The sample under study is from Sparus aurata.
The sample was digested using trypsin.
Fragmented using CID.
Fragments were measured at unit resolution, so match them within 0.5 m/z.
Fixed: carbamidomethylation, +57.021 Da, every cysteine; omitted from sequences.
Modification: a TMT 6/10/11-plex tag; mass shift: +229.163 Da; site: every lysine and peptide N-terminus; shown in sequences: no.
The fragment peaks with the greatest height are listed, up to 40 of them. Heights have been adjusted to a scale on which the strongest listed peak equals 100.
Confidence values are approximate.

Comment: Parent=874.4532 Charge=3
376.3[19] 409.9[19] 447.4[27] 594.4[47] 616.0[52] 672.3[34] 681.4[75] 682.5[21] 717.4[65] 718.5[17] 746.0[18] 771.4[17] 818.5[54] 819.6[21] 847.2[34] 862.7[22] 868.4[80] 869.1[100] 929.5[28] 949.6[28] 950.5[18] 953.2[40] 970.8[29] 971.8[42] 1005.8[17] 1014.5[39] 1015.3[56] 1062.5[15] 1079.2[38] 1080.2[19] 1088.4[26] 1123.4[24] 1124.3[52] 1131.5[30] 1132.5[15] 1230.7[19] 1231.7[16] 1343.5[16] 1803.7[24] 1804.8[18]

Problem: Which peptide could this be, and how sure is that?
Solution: SIGTEPDSDVLSEIMHSFAK
Probability: 99%
Lower-ranked matches: nothing close

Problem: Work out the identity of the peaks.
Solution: 868.4 precursor-H2O+++ | 681.4 y_4 | 717.4 b_5 | 818.5 y_5 | 616.0 b_10++ | 594.4 y_3 | 953.2 y_15++ | 1014.5 b_17++ | 1079.2 b_18-H2O++ | 847.2 y_13++ | 672.3 b_11++ | 1131.5 b_9 | 970.8 b_16++ | 949.6 y_6 | 929.5 b_7 | 447.4 y_2 | 1088.4 b_18++ | 1123.4 b_19++ | 819.6 y_5 13C | 682.5 y_4 13C | 376.3 y_1 | 409.9 y_5++ | 1230.7 b_10 | 746.0 y_11++ | 950.5 y_6 13C | 771.4 b_13-H2O++ | 1005.8 b_17-H2O++ | 718.5 b_5 13C | 1231.7 b_10 13C | 1062.5 y_7 | 1132.5 b_9 13C

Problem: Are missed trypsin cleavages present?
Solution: Missed cleavages: none.

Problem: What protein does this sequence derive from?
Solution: Karyopherin (importin) beta 3 (IPO5, A0A671UIE3), residues 758 to 777.

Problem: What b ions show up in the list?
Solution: b5, b7, b9, b10, b11, b16, b17, b18 and b19.